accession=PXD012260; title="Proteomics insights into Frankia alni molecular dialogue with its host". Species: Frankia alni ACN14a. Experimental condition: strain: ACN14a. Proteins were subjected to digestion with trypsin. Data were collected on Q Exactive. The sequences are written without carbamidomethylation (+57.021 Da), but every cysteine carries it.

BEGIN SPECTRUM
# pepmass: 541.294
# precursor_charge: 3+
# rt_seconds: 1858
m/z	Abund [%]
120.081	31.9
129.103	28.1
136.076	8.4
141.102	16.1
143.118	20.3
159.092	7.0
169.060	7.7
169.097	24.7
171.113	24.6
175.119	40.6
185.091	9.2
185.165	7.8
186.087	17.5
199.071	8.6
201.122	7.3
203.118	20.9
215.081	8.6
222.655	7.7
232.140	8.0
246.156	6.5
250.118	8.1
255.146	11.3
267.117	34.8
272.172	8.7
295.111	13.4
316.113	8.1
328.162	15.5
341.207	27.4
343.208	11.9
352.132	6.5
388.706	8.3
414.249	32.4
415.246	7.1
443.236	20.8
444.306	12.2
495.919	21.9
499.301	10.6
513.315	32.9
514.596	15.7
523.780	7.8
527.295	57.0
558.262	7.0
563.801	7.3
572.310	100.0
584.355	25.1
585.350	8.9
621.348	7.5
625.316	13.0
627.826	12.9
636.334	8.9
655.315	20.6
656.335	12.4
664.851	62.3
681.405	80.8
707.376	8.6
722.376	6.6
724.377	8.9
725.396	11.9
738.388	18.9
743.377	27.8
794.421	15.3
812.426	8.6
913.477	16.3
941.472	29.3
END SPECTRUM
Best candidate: DRAALPTSEPAVAAPR
Estimated probability: 99%
Runners-up: -
Molecular formula: C69H116N22O23
Explained intensity: 36%
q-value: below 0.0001
Protein match: 2-isopropylmalate synthase (leuA, Q0RDJ1)
Protein's organism: Frankia alni
Measured neutral mass: 1620.860 Da
Residues the ladder does not order: D1-L5, P6-T7
Fragment matches:
175.119 → y1
272.172 → y2
343.208 → y3
414.249 → y4
513.315 → y5
584.355 → y6
681.405 → y7
341.207 → y7²⁺
527.295 → b5
725.396 → b7
812.426 → b8
941.472 → b9
724.377 → b15²⁺
255.146 → y2-NH3
707.376 → b7-H2O
794.421 → b8-H2O
499.301 → a5
913.477 → a9